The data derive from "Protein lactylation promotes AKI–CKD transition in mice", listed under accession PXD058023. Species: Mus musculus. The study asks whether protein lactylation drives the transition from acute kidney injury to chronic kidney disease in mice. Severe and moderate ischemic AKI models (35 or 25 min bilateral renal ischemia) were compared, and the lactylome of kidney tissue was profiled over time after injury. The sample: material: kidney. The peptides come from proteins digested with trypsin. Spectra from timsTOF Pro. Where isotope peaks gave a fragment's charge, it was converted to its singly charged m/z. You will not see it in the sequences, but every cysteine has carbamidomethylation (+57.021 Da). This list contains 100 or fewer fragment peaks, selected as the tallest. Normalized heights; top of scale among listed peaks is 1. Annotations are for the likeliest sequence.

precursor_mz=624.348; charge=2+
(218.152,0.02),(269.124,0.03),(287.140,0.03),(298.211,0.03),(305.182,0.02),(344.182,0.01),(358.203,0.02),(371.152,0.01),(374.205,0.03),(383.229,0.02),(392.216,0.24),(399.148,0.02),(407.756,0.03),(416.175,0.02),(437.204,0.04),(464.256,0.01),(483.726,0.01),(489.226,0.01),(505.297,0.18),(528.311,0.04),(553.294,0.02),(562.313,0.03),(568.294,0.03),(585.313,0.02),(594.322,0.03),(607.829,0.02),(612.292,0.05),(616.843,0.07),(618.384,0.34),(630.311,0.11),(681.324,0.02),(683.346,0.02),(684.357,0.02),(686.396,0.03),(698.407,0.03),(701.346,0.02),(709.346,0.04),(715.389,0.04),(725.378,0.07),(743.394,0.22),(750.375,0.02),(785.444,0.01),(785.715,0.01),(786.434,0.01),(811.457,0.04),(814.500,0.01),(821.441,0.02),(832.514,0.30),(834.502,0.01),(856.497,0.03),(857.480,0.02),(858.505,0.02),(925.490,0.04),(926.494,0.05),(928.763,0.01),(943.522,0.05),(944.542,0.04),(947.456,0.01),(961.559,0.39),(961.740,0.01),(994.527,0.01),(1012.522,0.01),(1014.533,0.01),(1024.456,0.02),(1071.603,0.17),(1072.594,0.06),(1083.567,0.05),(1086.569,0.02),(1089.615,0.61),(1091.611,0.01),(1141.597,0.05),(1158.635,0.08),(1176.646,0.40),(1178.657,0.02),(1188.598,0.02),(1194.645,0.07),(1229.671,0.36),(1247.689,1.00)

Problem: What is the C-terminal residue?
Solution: Lysine, written K.

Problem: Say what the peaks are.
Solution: 218.15 -> y2+ +AK, 305.18 -> y3+ +S, 392.22 -> y4+ +S, 505.30 -> y5+ +I, 618.38 -> y6+ +L, 832.51 -> y7+ +K[hydroxyisobutyryl], 961.56 -> y8+ +E, 1089.62 -> y9+ +Q, 1176.65 -> y10+ +S, 287.14 -> b3+ +ASQ, 416.18 -> b4+ +E, 630.31 -> b5+ +K[hydroxyisobutyryl], 743.39 -> b6+ +L, 943.52 -> b8+ +IS, 374.21 -> y4-H2O+, 814.50 -> y7-H2O+, 407.76 -> y7-H2O++, 944.54 -> y8-NH3+, 1071.60 -> y9-H2O+, 1072.59 -> y9-NH3+, 1158.64 -> y10-H2O+, 269.12 -> b3-H2O+, 399.15 -> b4-NH3+, 612.29 -> b5-H2O+, 725.38 -> b6-H2O+, 925.49 -> b8-H2O+, 926.49 -> b8-NH3+, 1012.52 -> b9-H2O+, 1083.57 -> b10-H2O+, 1247.69 -> parent+, 344.18 -> int(EK[hydroxyisobutyryl])

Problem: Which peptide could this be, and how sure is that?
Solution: ASQEK[hydroxyisobutyryl]LISSAK
Certainty: good, 90%
Alternatives: none in contention

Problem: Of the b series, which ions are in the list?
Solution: b3, b4, b5, b6 and b8.